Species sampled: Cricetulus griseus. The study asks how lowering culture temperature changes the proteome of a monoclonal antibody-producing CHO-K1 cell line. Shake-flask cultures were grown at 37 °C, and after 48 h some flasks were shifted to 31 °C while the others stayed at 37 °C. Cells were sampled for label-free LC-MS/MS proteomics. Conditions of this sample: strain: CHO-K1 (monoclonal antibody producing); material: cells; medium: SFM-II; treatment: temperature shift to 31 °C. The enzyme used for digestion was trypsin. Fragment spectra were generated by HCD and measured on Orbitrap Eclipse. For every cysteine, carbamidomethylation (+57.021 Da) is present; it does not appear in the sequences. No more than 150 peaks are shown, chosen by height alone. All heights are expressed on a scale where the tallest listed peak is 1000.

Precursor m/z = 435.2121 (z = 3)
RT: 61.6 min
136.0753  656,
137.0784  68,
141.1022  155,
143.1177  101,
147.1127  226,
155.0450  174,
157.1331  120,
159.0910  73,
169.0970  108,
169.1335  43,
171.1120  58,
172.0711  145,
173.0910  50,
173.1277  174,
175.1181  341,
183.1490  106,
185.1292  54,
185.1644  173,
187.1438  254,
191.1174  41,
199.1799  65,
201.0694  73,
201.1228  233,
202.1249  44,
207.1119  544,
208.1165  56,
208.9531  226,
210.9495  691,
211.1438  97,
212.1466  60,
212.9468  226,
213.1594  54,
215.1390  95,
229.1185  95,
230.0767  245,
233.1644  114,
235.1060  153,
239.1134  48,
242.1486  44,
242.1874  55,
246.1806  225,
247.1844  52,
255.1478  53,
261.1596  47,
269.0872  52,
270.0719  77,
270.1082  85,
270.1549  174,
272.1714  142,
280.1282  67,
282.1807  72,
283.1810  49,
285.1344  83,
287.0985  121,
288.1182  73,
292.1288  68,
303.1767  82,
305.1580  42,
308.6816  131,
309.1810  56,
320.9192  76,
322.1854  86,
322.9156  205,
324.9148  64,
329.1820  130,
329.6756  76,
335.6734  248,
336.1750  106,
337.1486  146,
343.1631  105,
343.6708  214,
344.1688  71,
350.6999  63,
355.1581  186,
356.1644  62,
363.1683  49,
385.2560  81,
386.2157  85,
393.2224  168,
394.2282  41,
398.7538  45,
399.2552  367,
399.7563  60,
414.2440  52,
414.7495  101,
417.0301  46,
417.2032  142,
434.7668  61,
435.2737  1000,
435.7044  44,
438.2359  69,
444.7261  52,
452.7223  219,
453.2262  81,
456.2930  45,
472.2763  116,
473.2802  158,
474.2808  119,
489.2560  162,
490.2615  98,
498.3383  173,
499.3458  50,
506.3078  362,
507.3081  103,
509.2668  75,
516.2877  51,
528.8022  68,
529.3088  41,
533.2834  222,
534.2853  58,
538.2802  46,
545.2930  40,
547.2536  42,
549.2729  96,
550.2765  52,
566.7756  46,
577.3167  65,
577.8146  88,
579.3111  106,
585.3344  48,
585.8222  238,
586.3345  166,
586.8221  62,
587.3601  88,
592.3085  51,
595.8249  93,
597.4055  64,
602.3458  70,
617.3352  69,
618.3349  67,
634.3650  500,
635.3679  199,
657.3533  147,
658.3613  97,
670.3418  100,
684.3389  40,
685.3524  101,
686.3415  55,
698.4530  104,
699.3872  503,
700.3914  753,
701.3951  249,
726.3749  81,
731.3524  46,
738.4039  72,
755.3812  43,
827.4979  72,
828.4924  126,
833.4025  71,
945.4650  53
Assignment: GNDIAFH(ox)FNPR
How sure: 0.35
Close rivals: something unlisted, 0.65
Fragment annotation: 175.1181 = y1, 533.2834 = y4, 452.7223 = y7++, 343.6708 = y5++, 155.0450 = b2-NH3, 172.0711 = b2, 417.2032 = y6++, 272.1714 = y2, 287.0985 = b3, 386.2157 = y3, 453.2262 = y7++ isotope, 270.0719 = b3-NH3, 509.2668 = y8++, 344.1688 = y5++ isotope, 833.4025 = y6, 534.2853 = y4 isotope, 686.3415 = y5, 255.1478 = y2-NH3, 269.0872 = b3-H2O, 566.7756 = y9++